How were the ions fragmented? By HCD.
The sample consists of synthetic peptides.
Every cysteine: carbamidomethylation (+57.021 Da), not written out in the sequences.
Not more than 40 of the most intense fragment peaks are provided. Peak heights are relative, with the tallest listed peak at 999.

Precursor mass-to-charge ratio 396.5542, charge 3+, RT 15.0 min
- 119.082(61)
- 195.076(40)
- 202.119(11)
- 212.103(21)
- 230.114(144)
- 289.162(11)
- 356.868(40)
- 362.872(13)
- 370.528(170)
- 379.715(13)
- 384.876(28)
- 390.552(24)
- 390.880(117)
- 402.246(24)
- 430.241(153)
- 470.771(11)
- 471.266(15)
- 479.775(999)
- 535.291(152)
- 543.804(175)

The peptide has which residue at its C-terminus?
R, arginine.

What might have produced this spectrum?
- TQVTREAINR, very high, 99%

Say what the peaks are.
202.119 a2, 212.103 b2-H2O, 230.114 b2, 289.162 y2, 362.872 y9^3+, 379.715 y6^2+, 390.552 precursor-H2O^3+, 390.880 precursor-NH3^3+, 402.246 y3, 430.241 y7^2+, 470.771 y8-H2O^2+, 471.266 y8-NH3^2+, 479.775 y8^2+, 535.291 y9-NH3^2+, 543.804 y9^2+